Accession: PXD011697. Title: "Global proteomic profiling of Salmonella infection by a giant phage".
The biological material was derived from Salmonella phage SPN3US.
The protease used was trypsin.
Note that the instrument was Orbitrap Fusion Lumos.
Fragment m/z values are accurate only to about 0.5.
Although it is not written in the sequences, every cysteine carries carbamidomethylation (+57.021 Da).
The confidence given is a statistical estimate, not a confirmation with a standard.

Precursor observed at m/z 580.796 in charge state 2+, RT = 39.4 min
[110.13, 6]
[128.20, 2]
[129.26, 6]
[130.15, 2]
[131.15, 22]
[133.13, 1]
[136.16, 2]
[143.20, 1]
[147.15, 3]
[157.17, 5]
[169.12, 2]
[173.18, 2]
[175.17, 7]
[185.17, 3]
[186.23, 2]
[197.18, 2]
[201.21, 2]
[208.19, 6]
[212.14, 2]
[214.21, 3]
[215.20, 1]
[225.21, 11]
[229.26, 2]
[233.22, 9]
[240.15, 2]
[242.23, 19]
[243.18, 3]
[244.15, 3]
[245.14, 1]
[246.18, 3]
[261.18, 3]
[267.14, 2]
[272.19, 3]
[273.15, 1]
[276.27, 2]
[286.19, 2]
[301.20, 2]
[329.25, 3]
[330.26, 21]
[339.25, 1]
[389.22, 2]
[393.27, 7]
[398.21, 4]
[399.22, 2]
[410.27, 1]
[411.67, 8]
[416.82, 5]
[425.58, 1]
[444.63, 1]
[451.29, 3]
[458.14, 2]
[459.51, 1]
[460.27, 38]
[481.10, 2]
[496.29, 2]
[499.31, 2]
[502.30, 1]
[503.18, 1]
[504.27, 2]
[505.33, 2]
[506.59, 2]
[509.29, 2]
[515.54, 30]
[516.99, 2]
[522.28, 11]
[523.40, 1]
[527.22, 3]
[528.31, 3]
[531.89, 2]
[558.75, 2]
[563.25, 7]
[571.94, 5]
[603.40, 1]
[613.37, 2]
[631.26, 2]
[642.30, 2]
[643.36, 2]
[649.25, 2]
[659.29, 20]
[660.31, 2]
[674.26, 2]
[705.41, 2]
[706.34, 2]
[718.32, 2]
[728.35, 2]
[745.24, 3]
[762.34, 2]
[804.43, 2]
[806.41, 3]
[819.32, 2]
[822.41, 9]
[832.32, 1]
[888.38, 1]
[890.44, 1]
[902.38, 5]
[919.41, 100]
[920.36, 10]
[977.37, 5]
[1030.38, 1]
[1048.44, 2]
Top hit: IQPYHEFAR
Posterior probability: 99%
PTMs: none | Formula: C54H77N15O14 | Calculated monoisotopic mass: 1159.5774 Da | Explained intensity: 62% | Bonds covered: 7 of 8 | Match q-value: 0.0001 | Observed mass: 1159.577 Da | Order not fixed by the main ion series: I1-Q2
Matched peaks:
110.13 immonium H
136.16 immonium Y
157.17 y_1-H2O
175.17 y_1
214.21 a_2
225.21 b_2-NH3
242.23 b_2
246.18 y_2
330.26 y_5(2+)
393.27 y_3
411.67 y_6(2+)
460.27 y_7(2+)
504.27 y_4-H2O
515.54 y_8-H2O(2+)
522.28 y_4
523.40 y_4+i
571.94 p-H2O(2+)
659.29 y_5
660.31 y_5+i
822.41 y_6
902.38 y_7-NH3
919.41 y_7
920.36 y_7+i